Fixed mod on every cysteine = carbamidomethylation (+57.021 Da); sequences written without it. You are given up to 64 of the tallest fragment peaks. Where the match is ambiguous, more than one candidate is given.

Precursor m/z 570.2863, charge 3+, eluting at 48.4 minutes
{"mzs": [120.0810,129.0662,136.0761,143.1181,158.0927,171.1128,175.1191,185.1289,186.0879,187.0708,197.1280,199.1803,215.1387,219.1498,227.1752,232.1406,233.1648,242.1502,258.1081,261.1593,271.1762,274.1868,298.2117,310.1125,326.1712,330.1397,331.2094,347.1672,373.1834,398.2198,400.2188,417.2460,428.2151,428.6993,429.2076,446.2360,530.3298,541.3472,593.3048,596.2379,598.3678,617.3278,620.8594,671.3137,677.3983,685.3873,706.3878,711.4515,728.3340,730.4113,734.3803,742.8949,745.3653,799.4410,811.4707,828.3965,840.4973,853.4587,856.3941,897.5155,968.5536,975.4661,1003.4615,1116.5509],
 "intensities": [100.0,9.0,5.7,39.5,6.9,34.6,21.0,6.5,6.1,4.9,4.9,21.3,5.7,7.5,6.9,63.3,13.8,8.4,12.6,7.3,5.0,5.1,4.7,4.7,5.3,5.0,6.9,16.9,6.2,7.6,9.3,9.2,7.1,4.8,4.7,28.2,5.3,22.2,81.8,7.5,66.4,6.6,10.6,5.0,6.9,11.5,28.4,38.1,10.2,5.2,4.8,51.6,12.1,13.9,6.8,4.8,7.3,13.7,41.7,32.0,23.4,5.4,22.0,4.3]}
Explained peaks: 175.1191: y(1)+; 232.1406: y(2)+; 347.1672: y(3)+; 446.2360: y(4)+; 593.3048: y(5)+; 706.3878: y(6)+; 853.4587: y(7)+; 261.1593: b(2)+; 398.2198: b(3)+; 671.3137: b(6)+; 728.3340: b(7)+; 856.3941: b(8)+; 428.6993: b(8)++; 1003.4615: b(9)+; 1116.5509: b(10)+; 158.0927: y(1)-NH3+; 330.1397: y(3)-NH3+; 429.2076: y(4)-NH3+; 233.1648: a(2)+; 828.3965: a(8)+; 975.4661: a(9)+; 186.0879: internal GQ; 310.1125: internal HGD; 120.0810: imm. F
Match: FIHGDTGQFLFVDGR
Conf.: almost certain, 99%
Error: +0.1 ppm | Share of listed intensity explained: 48% | Bonds covered: 11 of 14 | Protein match: Aminoglycoside phospho-transferase (FRAAL5493, Q0REI4) | Observed mass: 1707.837 Da

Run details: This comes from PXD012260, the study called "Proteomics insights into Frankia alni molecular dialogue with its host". Source species: Frankia alni ACN14a. Sample conditions: strain: ACN14a. The protease here was trypsin. Spectrometer: Q Exactive.